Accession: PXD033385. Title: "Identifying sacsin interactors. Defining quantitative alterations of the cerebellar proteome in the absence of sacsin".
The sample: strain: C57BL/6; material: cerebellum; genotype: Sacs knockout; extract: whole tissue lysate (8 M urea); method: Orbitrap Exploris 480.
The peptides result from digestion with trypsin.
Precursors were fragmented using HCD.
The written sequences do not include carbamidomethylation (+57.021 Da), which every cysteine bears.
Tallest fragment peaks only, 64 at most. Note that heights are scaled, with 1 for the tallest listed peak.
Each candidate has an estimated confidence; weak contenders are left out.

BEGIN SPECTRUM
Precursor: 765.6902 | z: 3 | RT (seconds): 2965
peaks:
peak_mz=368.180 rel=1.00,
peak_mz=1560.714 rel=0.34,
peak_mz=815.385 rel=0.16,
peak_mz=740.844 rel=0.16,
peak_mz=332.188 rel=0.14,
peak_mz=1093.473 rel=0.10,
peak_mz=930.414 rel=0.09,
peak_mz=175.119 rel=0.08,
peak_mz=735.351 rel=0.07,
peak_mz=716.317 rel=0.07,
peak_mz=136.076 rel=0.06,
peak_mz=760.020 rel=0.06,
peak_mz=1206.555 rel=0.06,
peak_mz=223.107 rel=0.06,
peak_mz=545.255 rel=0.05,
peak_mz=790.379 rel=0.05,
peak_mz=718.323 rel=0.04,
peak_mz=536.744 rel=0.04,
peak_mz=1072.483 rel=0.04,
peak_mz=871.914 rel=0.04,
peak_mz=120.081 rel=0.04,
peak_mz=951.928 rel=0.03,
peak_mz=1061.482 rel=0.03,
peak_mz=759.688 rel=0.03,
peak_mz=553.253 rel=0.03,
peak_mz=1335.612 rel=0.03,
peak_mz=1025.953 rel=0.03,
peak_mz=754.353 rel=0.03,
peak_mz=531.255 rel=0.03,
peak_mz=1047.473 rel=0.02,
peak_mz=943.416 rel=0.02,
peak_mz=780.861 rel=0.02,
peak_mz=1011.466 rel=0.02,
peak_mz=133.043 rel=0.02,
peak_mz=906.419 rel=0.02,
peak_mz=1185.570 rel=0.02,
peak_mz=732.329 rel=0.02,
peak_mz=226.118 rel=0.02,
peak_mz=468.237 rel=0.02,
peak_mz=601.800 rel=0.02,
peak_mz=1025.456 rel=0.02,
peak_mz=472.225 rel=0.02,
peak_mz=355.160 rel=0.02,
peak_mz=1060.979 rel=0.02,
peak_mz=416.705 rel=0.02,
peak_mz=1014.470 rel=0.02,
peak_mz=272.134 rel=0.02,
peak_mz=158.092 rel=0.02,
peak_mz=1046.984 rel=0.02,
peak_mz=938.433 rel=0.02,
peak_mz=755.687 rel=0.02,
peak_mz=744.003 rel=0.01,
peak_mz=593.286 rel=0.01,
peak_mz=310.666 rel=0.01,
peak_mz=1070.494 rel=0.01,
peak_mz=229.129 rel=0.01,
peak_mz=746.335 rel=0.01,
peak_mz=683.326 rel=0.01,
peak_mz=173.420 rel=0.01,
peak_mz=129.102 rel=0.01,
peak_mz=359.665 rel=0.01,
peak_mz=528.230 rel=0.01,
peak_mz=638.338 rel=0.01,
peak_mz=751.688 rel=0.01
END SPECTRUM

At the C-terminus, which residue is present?
Arginine, written R.

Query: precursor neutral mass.
2294.049 Da; that is (m/z − 1.00728) times 3.

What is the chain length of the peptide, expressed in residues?
18 residues in total.

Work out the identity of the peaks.
mz,ion
175.119,y1 +R
553.253,y4 +CFA
716.317,y5 +Y
815.385,y6 +V
930.414,y7 +D
1093.473,y8 +Y
1206.555,y9 +L
1335.612,y10 +E
732.329,y11^2 +Q
1560.714,y12 +P
780.861,y12^2
310.666,b5^2
735.351,b6 +D
368.180,b6^2
416.705,b7^2 +P
545.255,b9^2 +QE
601.800,b10^2 +L
683.326,b11^2 +Y
740.844,b12^2 +D
790.379,b13^2 +V
871.914,b14^2 +Y
951.928,b15^2 +C
1025.456,b16^2 +F
1060.979,b17^2 +A
158.092,y1-17
229.129,y2-17
1014.470,y16-17^2
718.323,b6-17
359.665,b6-17^2
472.225,b8-17^2
1072.483,b9-17
536.744,b9-17^2
1185.570,b10-17
593.286,b10-17^2
943.416,b15-17^2
223.107,a2
759.688,precursor-18^3
760.020,precursor-17^3
226.118,int(PQ)
272.134,int(RD)
355.160,int(PQE)
746.335,int(PQELYD)
120.081,F immonium
133.043,C(cam) immonium
136.076,Y immonium
1025.953,b16^2+i
1061.482,b17^2+i

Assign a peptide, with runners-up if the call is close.
SYGRRDPQELYDVYCFAR
Probability: 99%

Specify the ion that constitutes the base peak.
m/z 368.180 is b6^2: the first 6 residues (SYGRRD), charge 2+.

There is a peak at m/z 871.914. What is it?
mz=871.914; ion=b14^2; description=the first 14 residues (SYGRRDPQELYDVY), charge 2+

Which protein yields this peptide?
Neurocan core protein (Ncan, P55066, Mus musculus), residues 238 to 255.

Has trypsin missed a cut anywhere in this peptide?
2 missed, following R4 and R5.